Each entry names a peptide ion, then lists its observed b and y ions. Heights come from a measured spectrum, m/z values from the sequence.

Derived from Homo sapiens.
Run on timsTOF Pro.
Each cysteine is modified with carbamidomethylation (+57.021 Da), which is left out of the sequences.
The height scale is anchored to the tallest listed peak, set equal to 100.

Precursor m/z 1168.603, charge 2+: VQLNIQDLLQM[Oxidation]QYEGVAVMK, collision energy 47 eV
- 278.15 ... 100 y2
- 924.51 ... 92 b8
- 1299.61 ... 64 y11
- 696.40 ... 56 b6
- 1037.60 ... 50 b9
- 1024.51 ... 22 y9

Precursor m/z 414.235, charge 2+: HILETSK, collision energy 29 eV
- 364.23 ... 100 b3
- 335.19 ... 82 y3
- 690.40 ... 61 y6
- 577.32 ... 44 y5
- 681.36 ... 35 b6

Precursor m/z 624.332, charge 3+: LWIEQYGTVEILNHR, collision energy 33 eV
- 601.32 ... 100 y10^2+
- 781.43 ... 95 y6
- 300.17 ... 83 b2
- 519.79 ... 75 y9^2+
- 729.87 ... 72 y12^2+
- 440.75 ... 69 y7^2+
- 880.50 ... 63 y7
- 426.22 ... 54 y3
- 652.39 ... 50 y5
- 539.30 ... 50 y4
- 665.35 ... 50 y11^2+
- 1038.57 ... 45 y9
- 1329.69 ... 41 y11
- 1201.63 ... 38 y10
- 542.30 ... 36 b4
- 1458.73 ... 35 y12
- 786.41 ... 29 y13^2+
- 981.55 ... 20 y8

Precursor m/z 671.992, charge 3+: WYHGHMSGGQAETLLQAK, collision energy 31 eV
- 873.50 ... 100 y8
- 571.24 ... 76 b10^2+
- 681.29 ... 68 b5
- 673.42 ... 65 y6
- 802.47 ... 65 y7
- 606.75 ... 60 b11^2+
- 544.23 ... 59 b4
- 450.18 ... 58 b7^2+
- 721.80 ... 53 b13^2+
- 459.29 ... 47 y4
- 671.28 ... 44 b12^2+
- 832.91 ... 43 y16^2+
- 812.33 ... 39 b6
- 346.21 ... 39 y3
- 1001.56 ... 39 y9
- 1115.61 ... 37 y11
- 487.21 ... 36 b3
- 572.38 ... 29 y5
- 1141.46 ... 26 b10

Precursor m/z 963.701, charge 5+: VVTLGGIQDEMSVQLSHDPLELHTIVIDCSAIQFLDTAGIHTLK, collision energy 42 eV
- 300.19 ... 100 b3
- 498.30 ... 87 y4
- 672.37 ... 83 y12^2+
- 668.41 ... 81 y6
- 1453.28 ... 78 y26^2+
- 840.49 ... 65 y8
- 1143.57 ... 62 b11
- 470.30 ... 60 b5
- 739.45 ... 60 y7
- 1068.60 ... 36 y10
- 955.52 ... 28 y9

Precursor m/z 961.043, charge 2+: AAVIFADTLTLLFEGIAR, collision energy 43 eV
- 805.46 ... 100 y7
- 416.26 ... 98 y4
- 242.15 ... 94 b3
- 1019.59 ... 92 y9
- 692.37 ... 77 y6
- 355.23 ... 69 b4
- 573.34 ... 54 b6
- 1003.55 ... 51 b10
- 545.30 ... 50 y5
- 1348.75 ... 49 y12
- 502.30 ... 47 b5
- 688.37 ... 44 b7
- 902.50 ... 39 b9
- 789.41 ... 37 b8
- 918.54 ... 30 y8
- 1419.78 ... 30 y13
- 1233.72 ... 27 y11

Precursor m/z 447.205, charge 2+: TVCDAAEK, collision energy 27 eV
- 693.29 ... 100 y6
- 533.26 ... 94 y5
- 276.16 ... 93 y2
- 418.23 ... 62 y4
- 792.36 ... 49 y7

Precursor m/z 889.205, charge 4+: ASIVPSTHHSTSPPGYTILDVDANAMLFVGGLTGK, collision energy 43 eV
- 860.92 ... 100 b17^2+
- 728.86 ... 100 b15^2+
- 272.16 ... 73 b3
- 778.45 ... 71 y8
- 631.38 ... 61 y7
- 917.46 ... 58 b18^2+
- 532.31 ... 54 y6
- 475.29 ... 53 y5
- 371.23 ... 51 b4
- 810.39 ... 49 b16^2+
- 1022.57 ... 48 y10
- 1031.52 ... 48 b20^2+
- 446.27 ... 45 y9^2+
- 1266.62 ... 39 b25^2+
- 891.53 ... 37 y9
- 1231.10 ... 36 b24^2+
- 974.00 ... 28 b19^2+
- 1607.81 ... 28 y16
- 1207.65 ... 27 y12
- 1278.69 ... 25 y13
- 1093.61 ... 24 y11
- 1205.59 ... 20 b12
- 930.48 ... 12 b9
- 1393.71 ... 5 y14